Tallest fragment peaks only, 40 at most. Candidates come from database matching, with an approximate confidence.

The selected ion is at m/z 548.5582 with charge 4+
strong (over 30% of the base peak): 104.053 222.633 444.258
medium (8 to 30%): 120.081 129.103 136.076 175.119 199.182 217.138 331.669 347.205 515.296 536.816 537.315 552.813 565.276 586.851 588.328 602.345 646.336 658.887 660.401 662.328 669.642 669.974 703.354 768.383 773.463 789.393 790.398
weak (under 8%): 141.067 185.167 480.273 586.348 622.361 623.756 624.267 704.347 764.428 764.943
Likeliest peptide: LMKEKFDLVVLATGMAPATR
Confidence: probable
Modified residues: none; Elemental formula: C98H167N25O27S2; Precursor mass error: +6.0 ppm; Explained intensity: 54%; Neutral mass: 2190.204 Da; Residues whose order the peaks leave open: L1-V9, A12-T13, A18-T19
Fragment matches:
* 104.053 = Imm-M
* 120.081 = Imm-F
* 175.119 = y1+
* 217.138 = a2+
* 222.633 = y4++
* 347.205 = y3+
* 444.258 = y4+
* 515.296 = y5+
* 552.813 = b9++
* 602.345 = b10++
* 646.336 = y6+
* 658.887 = b11++
* 703.354 = y7+
* 764.428 = b14-H2O++

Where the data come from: Species: Desulfofundulus sp. TPOSR. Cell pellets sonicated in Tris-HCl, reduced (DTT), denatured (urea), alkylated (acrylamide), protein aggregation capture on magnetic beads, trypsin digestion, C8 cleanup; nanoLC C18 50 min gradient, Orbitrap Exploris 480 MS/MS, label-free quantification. Recorded for this sample: strain: TPOSR (DSM 110707); genome: GCF_011393055.1; material: cells; treatment: lactate (20 mM) as electron donor; time: mid-exponential phase. The proteins were cleaved with trypsin. The instrument was Orbitrap Exploris 480, and the fragmentation method was HCD.